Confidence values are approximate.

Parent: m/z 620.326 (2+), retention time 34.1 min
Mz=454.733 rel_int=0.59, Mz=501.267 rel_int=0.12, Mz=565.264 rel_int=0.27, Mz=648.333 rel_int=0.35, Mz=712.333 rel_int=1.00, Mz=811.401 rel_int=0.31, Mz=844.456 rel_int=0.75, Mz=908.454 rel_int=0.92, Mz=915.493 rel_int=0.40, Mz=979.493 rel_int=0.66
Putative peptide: FIAPVFAEM(ox)AK [99%]
Molecular formula: C59H90N12O15S
Neutral mass: 1238.637 Da
Residues whose order the peaks leave open: F1-I2, A7-K11
Fragment assignments: 454.733 y8^2; 501.267 y5-64; 565.264 y5; 648.333 y6-64; 712.333 y6; 811.401 y7; 844.456 y8-64; 908.454 y8; 915.493 y9-64; 979.493 y9

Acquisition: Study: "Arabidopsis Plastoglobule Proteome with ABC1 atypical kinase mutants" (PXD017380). The sample comes from Arabidopsis thaliana. Peptides were produced with trypsin as the protease. The data come from Q Exactive.